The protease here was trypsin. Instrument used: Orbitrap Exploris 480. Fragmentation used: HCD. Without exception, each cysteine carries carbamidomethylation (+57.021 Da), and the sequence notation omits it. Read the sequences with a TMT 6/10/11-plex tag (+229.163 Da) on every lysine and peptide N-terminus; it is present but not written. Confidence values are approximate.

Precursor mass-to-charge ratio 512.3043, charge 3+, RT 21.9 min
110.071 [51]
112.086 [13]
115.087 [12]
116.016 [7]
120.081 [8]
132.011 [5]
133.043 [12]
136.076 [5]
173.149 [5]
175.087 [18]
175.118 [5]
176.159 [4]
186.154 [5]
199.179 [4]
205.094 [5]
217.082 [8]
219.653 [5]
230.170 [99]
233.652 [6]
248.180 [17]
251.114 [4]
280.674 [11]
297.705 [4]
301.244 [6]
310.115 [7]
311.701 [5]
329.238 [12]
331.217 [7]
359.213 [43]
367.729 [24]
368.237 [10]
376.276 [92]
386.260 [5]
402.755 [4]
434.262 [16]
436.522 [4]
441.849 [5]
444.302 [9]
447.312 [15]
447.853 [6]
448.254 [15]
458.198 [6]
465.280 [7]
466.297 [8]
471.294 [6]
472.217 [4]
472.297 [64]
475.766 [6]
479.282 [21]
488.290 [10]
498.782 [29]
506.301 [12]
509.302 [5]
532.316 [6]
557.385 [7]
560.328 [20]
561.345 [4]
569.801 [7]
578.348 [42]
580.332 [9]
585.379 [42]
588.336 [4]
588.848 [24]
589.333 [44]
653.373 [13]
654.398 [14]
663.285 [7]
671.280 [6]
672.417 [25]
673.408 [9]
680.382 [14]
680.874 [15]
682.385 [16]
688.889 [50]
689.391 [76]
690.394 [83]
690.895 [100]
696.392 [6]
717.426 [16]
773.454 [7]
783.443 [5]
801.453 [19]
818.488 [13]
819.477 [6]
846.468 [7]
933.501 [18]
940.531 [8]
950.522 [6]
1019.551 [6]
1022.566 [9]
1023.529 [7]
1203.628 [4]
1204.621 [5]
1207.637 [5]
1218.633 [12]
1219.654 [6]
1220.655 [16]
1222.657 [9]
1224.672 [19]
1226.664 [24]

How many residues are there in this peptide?
The peptide is 8 residues long.

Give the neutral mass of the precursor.
Taking the proton mass 1.00728 off the m/z and then multiplying by 3 gives 1533.891 Da.

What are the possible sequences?
ELISERW[Oxidation]K
Estimated probability: 90%

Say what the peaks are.
- 112.09: immonium R-NH3
- 230.17: tag ion
- 331.22: a1
- 359.21: b1
- 367.73: y3²⁺
- 376.28: y1
- 444.30: a2
- 472.30: b2
- 475.77: y5²⁺
- 479.28: b6²⁺
- 506.30: precursor-H2O³⁺
- 557.39: a3
- 578.35: y2
- 580.33: y7-NH3²⁺
- 585.38: b3
- 588.85: y7²⁺
- 654.40: b4-H2O
- 672.42: b4
- 717.43: y3-NH3
- 783.44: b5-H2O
- 801.45: b5
- 846.47: y4-NH3
- 933.50: y5-NH3
- 940.53: b6-NH3
- 950.52: y5

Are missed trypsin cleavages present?
The missed-cleavage count is 1, with no cut after R6.

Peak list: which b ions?
b1, b2, b3, b4, b5 and b6.

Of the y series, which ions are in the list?
y1, y2, y3, y5 and y7.